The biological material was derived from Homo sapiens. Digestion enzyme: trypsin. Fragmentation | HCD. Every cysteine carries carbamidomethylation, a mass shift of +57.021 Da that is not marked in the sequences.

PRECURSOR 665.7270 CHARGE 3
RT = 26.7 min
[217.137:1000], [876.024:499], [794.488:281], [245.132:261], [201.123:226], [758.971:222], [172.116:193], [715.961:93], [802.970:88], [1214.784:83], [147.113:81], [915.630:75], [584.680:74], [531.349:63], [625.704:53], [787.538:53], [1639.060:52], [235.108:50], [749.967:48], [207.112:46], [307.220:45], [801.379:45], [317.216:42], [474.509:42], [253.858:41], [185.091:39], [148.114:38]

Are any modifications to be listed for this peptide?
No.

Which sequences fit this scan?
MIYASSKDAIKKKLTGIK (confidence 99%)

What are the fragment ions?
147.113 (y1), 201.123 (y4-NH3^2), 207.112 (YA-CO internal), 217.137 (a2), 235.108 (YA internal), 245.132 (b2), 317.216 (y3), 531.349 (y5), 749.967 (y14-H2O^2), 758.971 (y14^2), 787.538 (y7), 794.488 (y15^2), 876.024 (y16^2), 915.630 (y8), 1214.784 (y11)

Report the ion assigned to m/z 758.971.
m/z 758.971 is due to y14^2, that is, the last 14 residues (SSKDAIKKKLTGIK), charge 2+.

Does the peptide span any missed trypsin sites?
The peptide has 4, after K7, K11, K12 and K13.